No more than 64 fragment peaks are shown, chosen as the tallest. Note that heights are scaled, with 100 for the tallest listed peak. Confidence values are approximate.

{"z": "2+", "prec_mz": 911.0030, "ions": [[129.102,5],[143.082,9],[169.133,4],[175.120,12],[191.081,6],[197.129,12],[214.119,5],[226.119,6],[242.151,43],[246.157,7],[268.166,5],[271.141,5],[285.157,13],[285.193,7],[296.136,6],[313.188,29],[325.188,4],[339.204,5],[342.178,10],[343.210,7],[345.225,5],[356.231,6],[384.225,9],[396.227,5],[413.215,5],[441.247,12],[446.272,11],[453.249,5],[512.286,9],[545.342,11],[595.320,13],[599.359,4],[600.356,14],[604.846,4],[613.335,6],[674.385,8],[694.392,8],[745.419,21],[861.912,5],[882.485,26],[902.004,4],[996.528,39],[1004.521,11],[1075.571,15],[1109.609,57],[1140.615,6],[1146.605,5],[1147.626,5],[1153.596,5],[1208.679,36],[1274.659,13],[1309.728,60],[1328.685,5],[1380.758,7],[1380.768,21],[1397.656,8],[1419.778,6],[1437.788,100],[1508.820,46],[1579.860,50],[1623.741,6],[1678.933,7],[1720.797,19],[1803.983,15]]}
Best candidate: AAVAAGATVLNHAEVTGLR
Estimated probability: 0.99
Also possible: none
Modified residues: none | Formula: C78H133N25O25 | Calculated monoisotopic mass: 1819.9904 Da | Explained intensity: 72% | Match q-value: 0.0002 | Organism: Streptomyces rimosus | Observed mass: 1819.991 Da | Order taken from the database: G17-L18
Marked peaks:
ion	m/z
y1	175.120
y3	345.225
y4	446.272
y5	545.342
y6	674.385
y7	745.419
y8	882.485
y9	996.528
y10	1109.609
y11	1208.679
y11^2	604.846
y12	1309.728
y13	1380.758
y14	1437.788
y15	1508.820
y16	1579.860
y17	1678.933
b2	143.082
b3	242.151
b4	313.188
b5	384.225
b6	441.247
b7	512.286
b8	613.335
b13	1147.626
y14-H2O	1419.778
b8-H2O	595.320
b9-H2O	694.392
a4	285.193
a5	356.231
p-H2O^2	902.004
internal-AAGA	271.141

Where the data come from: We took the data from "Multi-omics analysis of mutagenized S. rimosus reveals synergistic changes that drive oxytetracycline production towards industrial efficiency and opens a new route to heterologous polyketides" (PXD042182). Organism of origin: Streptomyces rimosus subsp. rimosus. Experimental condition: material: cells. The peptides come from proteins digested with trypsin. Instrument = Q Exactive HF. The software merged each recognised isotope cluster into one peak at charge 1.